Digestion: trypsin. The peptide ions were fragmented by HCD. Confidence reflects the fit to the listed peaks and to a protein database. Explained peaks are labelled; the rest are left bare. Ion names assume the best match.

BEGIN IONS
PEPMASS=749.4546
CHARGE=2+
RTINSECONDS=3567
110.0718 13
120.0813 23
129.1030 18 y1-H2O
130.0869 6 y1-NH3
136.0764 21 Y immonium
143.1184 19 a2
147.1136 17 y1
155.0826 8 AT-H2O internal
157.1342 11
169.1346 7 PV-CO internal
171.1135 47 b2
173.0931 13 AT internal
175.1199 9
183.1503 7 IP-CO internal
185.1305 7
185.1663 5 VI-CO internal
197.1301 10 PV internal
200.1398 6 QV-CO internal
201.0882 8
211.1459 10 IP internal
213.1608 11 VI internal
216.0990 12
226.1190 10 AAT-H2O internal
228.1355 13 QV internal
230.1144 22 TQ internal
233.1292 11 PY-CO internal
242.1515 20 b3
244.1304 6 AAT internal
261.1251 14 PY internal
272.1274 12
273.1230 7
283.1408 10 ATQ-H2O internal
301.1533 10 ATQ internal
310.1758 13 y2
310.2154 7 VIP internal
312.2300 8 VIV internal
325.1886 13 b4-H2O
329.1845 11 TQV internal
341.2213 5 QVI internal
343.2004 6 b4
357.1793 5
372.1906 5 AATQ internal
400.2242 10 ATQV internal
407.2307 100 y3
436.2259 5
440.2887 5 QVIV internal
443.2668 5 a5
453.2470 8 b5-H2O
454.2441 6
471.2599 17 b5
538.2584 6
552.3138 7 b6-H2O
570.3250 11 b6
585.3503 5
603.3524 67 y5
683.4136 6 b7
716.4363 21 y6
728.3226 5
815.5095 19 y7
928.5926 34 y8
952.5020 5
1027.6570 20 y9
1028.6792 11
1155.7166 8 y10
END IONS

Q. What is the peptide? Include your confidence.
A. VAATQVIVIPVPYK, very high

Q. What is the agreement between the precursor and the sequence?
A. Theory gives m/z 749.4556; the error is then -1.3 ppm.

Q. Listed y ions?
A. y1, y2, y3, y5, y6, y7, y8, y9 and y10.